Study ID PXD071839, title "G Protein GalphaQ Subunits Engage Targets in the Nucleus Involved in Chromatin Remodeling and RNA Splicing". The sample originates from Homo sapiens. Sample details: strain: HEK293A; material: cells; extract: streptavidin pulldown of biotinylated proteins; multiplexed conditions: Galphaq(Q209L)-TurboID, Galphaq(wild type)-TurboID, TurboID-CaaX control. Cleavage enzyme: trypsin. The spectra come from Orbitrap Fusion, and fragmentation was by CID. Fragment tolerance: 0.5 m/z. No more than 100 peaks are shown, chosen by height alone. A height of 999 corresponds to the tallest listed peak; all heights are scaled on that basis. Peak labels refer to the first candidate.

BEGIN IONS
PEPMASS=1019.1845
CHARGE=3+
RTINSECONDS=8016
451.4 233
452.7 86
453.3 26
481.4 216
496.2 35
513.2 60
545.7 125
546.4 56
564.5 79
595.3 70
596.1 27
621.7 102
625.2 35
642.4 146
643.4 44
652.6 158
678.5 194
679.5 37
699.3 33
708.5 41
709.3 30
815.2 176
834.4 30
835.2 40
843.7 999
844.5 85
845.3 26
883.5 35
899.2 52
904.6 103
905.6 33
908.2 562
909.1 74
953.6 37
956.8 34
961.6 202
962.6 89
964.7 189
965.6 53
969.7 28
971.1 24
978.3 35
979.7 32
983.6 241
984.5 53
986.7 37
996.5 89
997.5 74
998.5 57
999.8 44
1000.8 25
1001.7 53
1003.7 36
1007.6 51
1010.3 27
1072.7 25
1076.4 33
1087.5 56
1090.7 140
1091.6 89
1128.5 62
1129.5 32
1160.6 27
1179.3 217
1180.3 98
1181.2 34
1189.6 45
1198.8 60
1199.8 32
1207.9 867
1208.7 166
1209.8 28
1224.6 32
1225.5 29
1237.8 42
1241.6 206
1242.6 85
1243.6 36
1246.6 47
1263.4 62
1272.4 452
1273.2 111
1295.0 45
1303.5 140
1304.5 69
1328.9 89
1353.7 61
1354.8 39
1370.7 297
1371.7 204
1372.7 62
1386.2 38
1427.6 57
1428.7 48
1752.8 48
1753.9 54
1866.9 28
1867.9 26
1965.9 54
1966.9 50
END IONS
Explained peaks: [(451.4, "y(1)"), (564.5, "y(2)"), (678.5, "y(4)"), (904.6, "y(6)"), (961.6, "y(7)"), (481.4, "y(7) 2+"), (1090.7, "y(8)"), (652.6, "y(10) 2+"), (815.2, "y(13) 2+"), (843.7, "y(14) 2+"), (908.2, "y(15) 2+"), (964.7, "y(16) 2+"), (1179.3, "y(20) 2+"), (1207.9, "y(21) 2+"), (1272.4, "y(22) 2+"), (1328.9, "y(23) 2+"), (513.2, "b(5)"), (642.4, "b(6)"), (699.3, "b(7)"), (883.5, "b(9)"), (1128.5, "b(11)"), (1241.6, "b(12)"), (1370.7, "b(13)"), (1427.6, "b(14)"), (1752.8, "b(17)"), (1866.9, "b(18)"), (1965.9, "b(19)"), (983.6, "b(19) 2+"), (1246.6, "b(25) 2+"), (1303.5, "b(26) 2+"), (1072.7, "y(8)-H2O"), (496.2, "b(5)-NH3"), (996.5, "b(10)-H2O"), (1224.6, "b(12)-NH3"), (1353.7, "b(13)-NH3"), (621.7, "y(3) or b(12) 2+"), (643.4, "b(6) isotope"), (679.5, "y(4) isotope"), (905.6, "y(6) isotope"), (962.6, "y(7) isotope"), (1091.6, "y(8) isotope"), (1129.5, "b(11) isotope"), (1225.5, "b(12)-NH3 isotope"), (1242.6, "b(12) isotope"), (1354.8, "b(13)-NH3 isotope"), (1371.7, "b(13) isotope"), (1428.7, "b(14) isotope"), (1753.9, "b(17) isotope"), (1867.9, "b(18) isotope"), (1966.9, "b(19) isotope")]
Leading candidate: GDINIEGPSMNIEGPDLNVEGPEGGLK(tmtpro) (prob. 99%)
Precursor mass error: +5.8 ppm | Cleavages seen: 17 of 26 | Protein: Neuroblast differentiation-associated protein AHNAK (AHNAK, Q09666) | Position in protein: 3501-3527 | Organism: Homo sapiens | Precursor neutral mass: 3054.532 Da | Stretches of unproven order: G1-N4, P8-S9, M10-N11, P15-L17, P22-E23